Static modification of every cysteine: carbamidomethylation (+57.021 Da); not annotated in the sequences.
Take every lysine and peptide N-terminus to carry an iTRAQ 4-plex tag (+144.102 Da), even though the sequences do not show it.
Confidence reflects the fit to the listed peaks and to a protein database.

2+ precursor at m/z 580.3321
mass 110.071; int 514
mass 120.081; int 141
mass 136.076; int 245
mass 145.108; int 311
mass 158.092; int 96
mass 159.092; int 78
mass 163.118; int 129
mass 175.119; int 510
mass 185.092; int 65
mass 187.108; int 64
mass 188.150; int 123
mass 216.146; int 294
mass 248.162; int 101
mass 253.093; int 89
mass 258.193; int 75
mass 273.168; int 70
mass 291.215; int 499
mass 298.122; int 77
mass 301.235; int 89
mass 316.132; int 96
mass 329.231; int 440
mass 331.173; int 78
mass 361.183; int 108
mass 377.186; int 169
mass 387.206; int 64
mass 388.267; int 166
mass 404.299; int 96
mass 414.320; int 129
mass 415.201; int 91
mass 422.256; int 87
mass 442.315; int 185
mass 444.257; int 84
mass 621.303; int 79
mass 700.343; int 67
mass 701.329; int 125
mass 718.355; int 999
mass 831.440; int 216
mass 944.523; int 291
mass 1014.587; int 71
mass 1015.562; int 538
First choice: ALLPSMVER - 99%
PTMs: only the fixed ones
Chemical formula: C48[13C]3H90N13[15N]O14S
Matched intensity: 55%
Protein's organism: Mus musculus
Observed mass: 1158.650 Da
Order not shown by the fragments: S5-E8
Annotation:
175.119: y1
621.303: y5
718.355: y6
831.440: y7
944.523: y8
216.146: b1
329.231: b2
442.315: b3
158.092: y1-NH3
700.343: y6-H2O
701.329: y6-NH3
188.150: a1
301.235: a2
414.320: a3
185.092: internal-PS
298.122: internal-PSM-H2O
316.132: internal-PSM
415.201: internal-PSMV
145.108: cleaved tag

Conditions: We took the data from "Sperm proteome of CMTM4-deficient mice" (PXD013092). organism=Mus musculus. Cmtm4 knockout mice made by CRISPR-Cas9 show male infertility. Sperm proteins from pooled knockout and wild-type mice were compared by iTRAQ-labelled quantitative proteomics. Sample details: material: sperm; itraq mix: Cmtm4 knockout and wild type. Protein cleavage by trypsin. Tandem mass spectra were obtained on Q Exactive.